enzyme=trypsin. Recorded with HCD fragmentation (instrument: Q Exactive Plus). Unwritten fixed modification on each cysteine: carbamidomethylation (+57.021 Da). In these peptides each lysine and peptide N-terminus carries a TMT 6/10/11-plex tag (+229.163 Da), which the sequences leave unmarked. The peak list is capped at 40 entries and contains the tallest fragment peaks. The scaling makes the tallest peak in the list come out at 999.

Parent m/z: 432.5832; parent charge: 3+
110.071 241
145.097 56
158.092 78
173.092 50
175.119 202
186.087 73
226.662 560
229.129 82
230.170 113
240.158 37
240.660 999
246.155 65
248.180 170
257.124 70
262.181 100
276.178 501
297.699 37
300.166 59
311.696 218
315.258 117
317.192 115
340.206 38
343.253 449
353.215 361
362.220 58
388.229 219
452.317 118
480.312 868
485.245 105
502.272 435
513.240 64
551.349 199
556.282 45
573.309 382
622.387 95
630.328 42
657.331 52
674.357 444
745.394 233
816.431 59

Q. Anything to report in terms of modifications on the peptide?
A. Modifications to report: none.

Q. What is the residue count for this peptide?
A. 11 residues long.

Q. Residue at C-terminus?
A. Arginine, i.e. R.

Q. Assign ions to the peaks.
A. 175.119 y1 +R; 246.155 y2 +A; 317.192 y3 +A; 388.229 y4 +A; 502.272 y5 +N; 573.309 y6 +A; 674.357 y7 +T; 745.394 y8 +A; 816.431 y9 +A; 343.253 b1 +L; 480.312 b2 +H; 240.660 b2++; 551.349 b3 +A; 276.178 b3++; 622.387 b4 +A; 311.696 b4++; 362.220 b5++ +T; 158.092 y1-NH3; 229.129 y2-NH3; 300.166 y3-NH3; 485.245 y5-NH3; 556.282 y6-NH3; 657.331 y7-NH3; 353.215 b5-H2O++; 315.258 a1; 452.317 a2; 145.097 int AT-CO; 173.092 int AT; 186.087 int AN; 257.124 int ANA; 110.071 imm(H); 230.170 tag ion

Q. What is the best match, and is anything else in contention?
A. LHAATANAAAR
Certainty: almost certain, 99%
Alternatives: none in contention

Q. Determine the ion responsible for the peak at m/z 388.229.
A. The peak at m/z 388.229 is y4: the last 4 residues (AAAR), charge 1+.